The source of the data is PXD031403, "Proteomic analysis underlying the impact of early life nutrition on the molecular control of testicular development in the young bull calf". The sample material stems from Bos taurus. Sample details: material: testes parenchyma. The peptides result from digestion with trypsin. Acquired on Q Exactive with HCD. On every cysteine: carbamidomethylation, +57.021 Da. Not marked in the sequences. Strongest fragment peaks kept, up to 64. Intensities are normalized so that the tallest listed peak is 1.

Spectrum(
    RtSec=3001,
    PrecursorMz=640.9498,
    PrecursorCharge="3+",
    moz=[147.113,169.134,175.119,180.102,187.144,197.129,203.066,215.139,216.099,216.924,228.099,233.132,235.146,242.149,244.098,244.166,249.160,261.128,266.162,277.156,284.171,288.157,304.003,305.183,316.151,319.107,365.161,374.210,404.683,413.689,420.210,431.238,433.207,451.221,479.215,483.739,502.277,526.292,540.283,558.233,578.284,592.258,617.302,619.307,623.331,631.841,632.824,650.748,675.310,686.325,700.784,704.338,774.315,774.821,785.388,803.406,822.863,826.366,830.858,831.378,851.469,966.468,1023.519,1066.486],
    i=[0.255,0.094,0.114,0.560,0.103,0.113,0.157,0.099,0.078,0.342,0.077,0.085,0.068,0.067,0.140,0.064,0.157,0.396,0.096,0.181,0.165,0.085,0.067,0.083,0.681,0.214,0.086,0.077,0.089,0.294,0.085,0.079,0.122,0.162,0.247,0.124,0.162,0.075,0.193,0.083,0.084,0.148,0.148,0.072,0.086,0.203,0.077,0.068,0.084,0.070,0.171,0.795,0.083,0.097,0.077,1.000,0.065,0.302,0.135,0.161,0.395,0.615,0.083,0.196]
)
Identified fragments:
m/z 147.113: y1
m/z 197.129: b2-64
m/z 233.132: a2
m/z 261.128: b2
m/z 288.157: y3-17
m/z 305.183: y3
m/z 365.161: y7^2
m/z 374.210: b3
m/z 404.683: y8-18^2
m/z 413.689: y8^2
m/z 420.210: y4
m/z 592.258: y6
m/z 700.784: y13^2
m/z 774.315: y14^2
m/z 774.821: y14^2+i
m/z 826.366: y8
m/z 830.858: y15^2
Leading candidate: IM(ox)LFTNEDDPHGDDSAK (very strong, 99%)
Modified residues: oxidation on M2 | Mass error: +3.6 ppm | Protein match: X-ray repair cross-complementing protein 6 (XRCC6, F1MMD5) | Location: 214-230 | Taxon: Bos taurus | Observed mass: 1919.828 Da